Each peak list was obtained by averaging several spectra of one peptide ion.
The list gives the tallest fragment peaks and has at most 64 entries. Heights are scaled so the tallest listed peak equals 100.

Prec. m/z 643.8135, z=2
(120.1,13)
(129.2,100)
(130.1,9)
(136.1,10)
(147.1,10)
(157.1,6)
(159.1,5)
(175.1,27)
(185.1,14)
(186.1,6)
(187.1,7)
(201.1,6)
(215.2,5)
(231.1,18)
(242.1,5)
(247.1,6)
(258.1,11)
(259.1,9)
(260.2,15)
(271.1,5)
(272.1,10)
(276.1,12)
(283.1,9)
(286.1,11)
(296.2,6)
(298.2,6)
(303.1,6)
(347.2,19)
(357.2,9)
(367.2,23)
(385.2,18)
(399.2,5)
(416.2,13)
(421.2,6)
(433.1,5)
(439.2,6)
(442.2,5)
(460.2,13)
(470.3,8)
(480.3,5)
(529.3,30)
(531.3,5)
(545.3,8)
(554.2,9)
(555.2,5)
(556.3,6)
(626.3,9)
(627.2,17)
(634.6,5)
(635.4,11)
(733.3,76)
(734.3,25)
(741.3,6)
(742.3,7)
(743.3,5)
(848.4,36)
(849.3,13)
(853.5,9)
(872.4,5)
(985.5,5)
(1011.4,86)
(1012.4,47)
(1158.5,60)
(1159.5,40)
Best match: KFYDGMEIQR
Reliability: 0.99
PTMs: none; Molecular formula: C57H87N15O17S; Theoretical neutral mass: 1285.6125 Da; Explained intensity: 55%; Bond coverage: 8 of 9; Order not fixed by the main ion series: G5-M6
Interpreted peaks: 120.1 is Imm-F, 136.1 is Imm-Y, 157.1 is y1-H2O, 175.1 is y1, 258.1 is b2-H2O, 276.1 is b2, 286.1 is y2-NH3, 303.1 is y2, 367.2 is y6++, 399.2 is y3-NH3, 416.2 is y3, 421.2 is b3-H2O, 439.2 is b3, 545.3 is y4, 554.2 is b4, 733.3 is y6, 734.3 is y6 isotope, 742.3 is b6, 848.4 is y7, 849.3 is y7 isotope, 1011.4 is y8, 1012.4 is y8 isotope, 1158.5 is y9, 1159.5 is y9 isotope

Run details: The sample material stems from Zea mays. Note that fragmentation was by HCD. Fragment m/z values are accurate only to about 0.5.